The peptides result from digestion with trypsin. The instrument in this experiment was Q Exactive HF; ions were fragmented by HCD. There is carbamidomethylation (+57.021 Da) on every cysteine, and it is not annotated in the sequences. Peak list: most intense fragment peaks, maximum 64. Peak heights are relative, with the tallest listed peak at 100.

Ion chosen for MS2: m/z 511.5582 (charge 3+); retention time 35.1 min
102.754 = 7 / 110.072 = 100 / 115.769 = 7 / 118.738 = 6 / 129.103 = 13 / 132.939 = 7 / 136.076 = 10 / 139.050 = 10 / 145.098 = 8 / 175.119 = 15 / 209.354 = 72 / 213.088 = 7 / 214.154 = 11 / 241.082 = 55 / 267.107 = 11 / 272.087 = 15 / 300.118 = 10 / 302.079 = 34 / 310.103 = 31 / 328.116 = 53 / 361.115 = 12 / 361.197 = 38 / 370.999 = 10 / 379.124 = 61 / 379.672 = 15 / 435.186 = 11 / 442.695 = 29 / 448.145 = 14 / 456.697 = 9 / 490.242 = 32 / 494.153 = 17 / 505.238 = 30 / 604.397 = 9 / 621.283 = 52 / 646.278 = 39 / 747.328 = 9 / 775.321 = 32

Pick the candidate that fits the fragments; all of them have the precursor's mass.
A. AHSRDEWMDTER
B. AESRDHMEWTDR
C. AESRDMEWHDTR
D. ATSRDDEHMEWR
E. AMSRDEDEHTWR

Best fit: D
Matched fragment ions of the b and y series: 1 for A, 1 for B, 1 for C, 8 for D and 2 for E.

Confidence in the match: 0.99
Marked peaks: y1 175.119 | y2 361.197 | y3 490.242 | y4 621.283 | y5++ 379.672 | b6 646.278 | b7 775.321 | b8++ 456.697 | y6-H2O++ 435.186 | a2 145.098 | a7 747.328 | Imm-H 110.072